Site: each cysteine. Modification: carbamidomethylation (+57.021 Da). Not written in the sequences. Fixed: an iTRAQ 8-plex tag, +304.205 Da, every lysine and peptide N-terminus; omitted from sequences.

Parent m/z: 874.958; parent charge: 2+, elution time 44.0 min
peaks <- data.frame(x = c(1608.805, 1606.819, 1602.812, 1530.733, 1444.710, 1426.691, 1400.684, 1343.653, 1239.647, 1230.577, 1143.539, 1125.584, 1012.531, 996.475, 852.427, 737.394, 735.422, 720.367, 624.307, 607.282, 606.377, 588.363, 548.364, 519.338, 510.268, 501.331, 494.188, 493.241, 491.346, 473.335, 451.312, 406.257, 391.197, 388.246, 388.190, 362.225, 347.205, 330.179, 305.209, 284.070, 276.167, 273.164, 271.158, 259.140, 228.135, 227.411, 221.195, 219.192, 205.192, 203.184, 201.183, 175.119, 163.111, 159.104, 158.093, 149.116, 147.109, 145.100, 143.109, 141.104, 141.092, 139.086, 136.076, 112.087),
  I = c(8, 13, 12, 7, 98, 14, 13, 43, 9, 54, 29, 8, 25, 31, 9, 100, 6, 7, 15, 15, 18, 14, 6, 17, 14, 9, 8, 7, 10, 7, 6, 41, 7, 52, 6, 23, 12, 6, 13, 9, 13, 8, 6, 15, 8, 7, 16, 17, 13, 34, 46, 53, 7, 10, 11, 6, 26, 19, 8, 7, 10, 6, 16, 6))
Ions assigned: y1 +R (175.119), y2 +T (276.167), y3 +A (347.205), y4 +Y (510.268), y5 +N (624.307), y6 +L (737.394), y7 +D (852.427), y9 +GS (996.475), y10 +F (1143.539), y11 +S (1230.577), y12 +L (1343.653), b1 +T (406.257), b2 +L (519.338), b3 +S (606.377), b7 (1012.531), b9 +LN (1239.647), y1-NH3 (158.093), y2-NH3 (259.140), y3-NH3 (330.179), y4-NH3 (493.241), y5-NH3 (607.282), y6-NH3 (720.367), b2-H2O (501.331), b3-H2O (588.363), b4-H2O (735.422), a2 (491.346), int LN (228.135), int LNY (391.197), immonium R-NH3 (112.087), immonium Y (136.076)
Proposed sequence: TLSFGSDLNYATR
Probability: 99%
Modified residues: only the fixed ones
Elemental formula: C70[13C]7H121N20[15N]O25
Bonds covered: 11 of 12
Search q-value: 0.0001
Protein match: Eukaryotic translation initiation factor 3 subunit A (EIF3A, A0A452EWF9)
Protein positions: 490-502
Neutral mass: 1747.901 Da

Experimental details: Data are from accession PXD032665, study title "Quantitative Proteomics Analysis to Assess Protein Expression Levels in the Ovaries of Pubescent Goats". The biological material was derived from Capra hircus. Experimental condition: strain: Anhui white goat; material: ovary; itraq mix: prepubertal and pubertal ovaries. Proteolysis was carried out with trypsin. Recorded on Q Exactive HF.